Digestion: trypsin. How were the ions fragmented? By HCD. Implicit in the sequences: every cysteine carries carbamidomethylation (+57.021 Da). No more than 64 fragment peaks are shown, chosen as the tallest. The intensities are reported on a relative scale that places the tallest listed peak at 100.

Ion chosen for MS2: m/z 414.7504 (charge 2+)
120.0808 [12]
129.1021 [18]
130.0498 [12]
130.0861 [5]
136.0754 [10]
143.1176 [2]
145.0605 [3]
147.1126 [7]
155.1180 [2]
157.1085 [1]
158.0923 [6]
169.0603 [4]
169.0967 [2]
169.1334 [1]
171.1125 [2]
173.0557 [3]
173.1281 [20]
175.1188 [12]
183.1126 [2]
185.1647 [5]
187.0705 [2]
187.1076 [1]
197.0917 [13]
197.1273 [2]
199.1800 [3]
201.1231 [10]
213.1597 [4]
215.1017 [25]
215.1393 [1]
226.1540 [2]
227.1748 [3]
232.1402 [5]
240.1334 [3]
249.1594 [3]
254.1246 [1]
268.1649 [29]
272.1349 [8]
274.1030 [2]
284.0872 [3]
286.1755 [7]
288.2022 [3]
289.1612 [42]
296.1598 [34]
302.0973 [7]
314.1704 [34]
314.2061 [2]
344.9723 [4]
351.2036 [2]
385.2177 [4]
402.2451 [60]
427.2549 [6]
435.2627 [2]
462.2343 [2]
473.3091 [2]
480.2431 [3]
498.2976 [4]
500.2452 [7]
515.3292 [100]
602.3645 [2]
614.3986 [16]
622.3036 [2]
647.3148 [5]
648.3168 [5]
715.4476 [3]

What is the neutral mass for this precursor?
With 1.00728 as the proton mass, (m/z − 1.00728) × 2 = 827.486 Da.

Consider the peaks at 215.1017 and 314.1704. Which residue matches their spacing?
gap=99.0687; residue=valine (V); residue mass=99.0684

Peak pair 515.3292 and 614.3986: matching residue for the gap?
Observed 99.0694, residue mass 99.0684, matched to valine (V).

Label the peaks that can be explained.
175.1188 [y1+], 232.1402 [y2+], 289.1612 [y3+], 402.2451 [y4+], 515.3292 [y5+], 614.3986 [y6+], 715.4476 [y7+], 215.1017 [b2+], 314.1704 [b3+], 427.2549 [b4+], 157.1085 [y1-H2O+], 158.0923 [y1-NH3+], 272.1349 [y3-NH3+], 385.2177 [y4-NH3+], 498.2976 [y5-NH3+], 197.0917 [b2-H2O+], 296.1598 [b3-H2O+], 187.1076 [a2+], 286.1755 [a3+], 143.1176 [LG-CO internal], 171.1125 [LG internal], 173.1281 [TV-CO internal], 183.1126 [TV-H2O internal], 185.1647 [VL-CO internal], 199.1800 [LL-CO internal], 201.1231 [TV internal], 213.1597 [VL internal], 227.1748 [LL internal], 314.2061 [TVL internal]

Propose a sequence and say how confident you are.
[Acetyl]-ATVLLGGR (prob. 99%)

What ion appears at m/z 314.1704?
m/z 314.1704, ion b3+, the first 3 residues (ATV), charge 1+.

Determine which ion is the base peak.
Peak m/z 515.3292 -> y5+: the last 5 residues (LLGGR), charge 1+.

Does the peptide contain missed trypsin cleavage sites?
Missed cleavages: none.

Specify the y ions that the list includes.
y1, y2, y3, y4, y5, y6 and y7.